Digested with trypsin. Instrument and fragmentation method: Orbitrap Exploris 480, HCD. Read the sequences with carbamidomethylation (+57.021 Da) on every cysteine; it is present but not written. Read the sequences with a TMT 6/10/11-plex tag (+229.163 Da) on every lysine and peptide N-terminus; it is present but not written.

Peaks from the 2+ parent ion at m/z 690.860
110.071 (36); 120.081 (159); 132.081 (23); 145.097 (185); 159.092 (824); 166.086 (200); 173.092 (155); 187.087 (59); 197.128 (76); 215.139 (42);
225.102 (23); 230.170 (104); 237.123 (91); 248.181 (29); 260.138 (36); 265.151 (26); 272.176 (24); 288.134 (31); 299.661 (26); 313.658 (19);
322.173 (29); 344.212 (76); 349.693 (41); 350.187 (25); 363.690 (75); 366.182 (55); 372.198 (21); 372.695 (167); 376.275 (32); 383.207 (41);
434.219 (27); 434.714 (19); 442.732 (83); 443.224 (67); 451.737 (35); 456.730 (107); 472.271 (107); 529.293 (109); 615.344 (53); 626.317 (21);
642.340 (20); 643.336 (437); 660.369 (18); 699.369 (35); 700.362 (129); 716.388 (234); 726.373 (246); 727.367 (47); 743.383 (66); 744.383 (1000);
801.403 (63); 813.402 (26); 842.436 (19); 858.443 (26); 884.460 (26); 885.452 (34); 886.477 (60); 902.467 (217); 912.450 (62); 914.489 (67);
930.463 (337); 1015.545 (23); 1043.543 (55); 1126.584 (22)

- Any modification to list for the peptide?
  The answer is no.

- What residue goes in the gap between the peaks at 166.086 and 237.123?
  The distance between the peaks is 71.037, which fits the residue mass of alanine (A), 71.037.

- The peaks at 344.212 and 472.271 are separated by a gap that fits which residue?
  A gap of 128.059 fits glutamine (Q), residue mass 128.059.

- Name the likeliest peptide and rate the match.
  NQGNTWLTAF
Chance of being right: 0.99

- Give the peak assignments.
  166.086 y1, 237.123 y2, 344.212 b1, 472.271 b2, 529.293 b3, 643.336 b4, 744.383 b5, 930.463 b6, 1043.543 b7, 726.373 b5-H2O, 912.450 b6-H2O, 1126.584 b8-H2O, 615.344 a4, 716.388 a5, 902.467 a6, 1015.545 a7, 145.097 internal TA-CO, 173.092 internal TA, 197.128 internal LT-H2O, 215.139 internal LT, 260.138 internal TW-CO, 288.134 internal TW, 120.081 imm. F, 159.092 imm. W, 230.170 whole tag

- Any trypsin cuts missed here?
  None present.

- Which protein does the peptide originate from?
  Pregnancy zone protein (PZP, P20742), residues 1041 to 1050; number of other genes with the same peptide: 1.

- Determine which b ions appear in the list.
  b1, b2, b3, b4, b5, b6 and b7.

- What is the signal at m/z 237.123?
  The ion y2 accounts for m/z 237.123: the last 2 residues (AF), charge 1+.